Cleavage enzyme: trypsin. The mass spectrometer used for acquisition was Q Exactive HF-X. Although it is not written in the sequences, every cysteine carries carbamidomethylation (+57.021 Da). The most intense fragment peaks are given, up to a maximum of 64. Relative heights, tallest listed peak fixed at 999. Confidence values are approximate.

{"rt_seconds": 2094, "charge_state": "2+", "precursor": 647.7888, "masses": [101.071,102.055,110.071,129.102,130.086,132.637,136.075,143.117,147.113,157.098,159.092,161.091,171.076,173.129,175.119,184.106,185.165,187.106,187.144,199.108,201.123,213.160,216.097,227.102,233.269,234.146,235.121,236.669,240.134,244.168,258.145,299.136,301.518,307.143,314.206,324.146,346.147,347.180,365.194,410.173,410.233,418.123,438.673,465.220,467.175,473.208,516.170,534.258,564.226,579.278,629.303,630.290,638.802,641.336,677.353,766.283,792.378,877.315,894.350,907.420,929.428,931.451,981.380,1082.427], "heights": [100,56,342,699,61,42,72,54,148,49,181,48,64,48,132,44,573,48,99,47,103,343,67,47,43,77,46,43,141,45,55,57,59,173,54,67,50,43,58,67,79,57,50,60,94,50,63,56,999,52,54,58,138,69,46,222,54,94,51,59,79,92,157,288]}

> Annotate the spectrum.
  147.113 y1
  307.143 y2
  467.175 y3
  564.226 y4
  766.283 y6
  894.350 y7
  981.380 y8
  1082.427 y9
  213.160 b2
  314.206 b3
  129.102 y1-H2O
  130.086 y1-NH3
  877.315 y7-NH3
  438.673 y7-H2O²⁺
  185.165 a2
  173.129 VT-CO internal
  201.123 VT internal
  216.097 SQ internal
  418.123 PCC internal
  101.071 immonium Q

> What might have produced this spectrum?
LVTSQSDPCCK
Posterior probability: 99%

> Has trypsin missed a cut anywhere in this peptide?
There are none.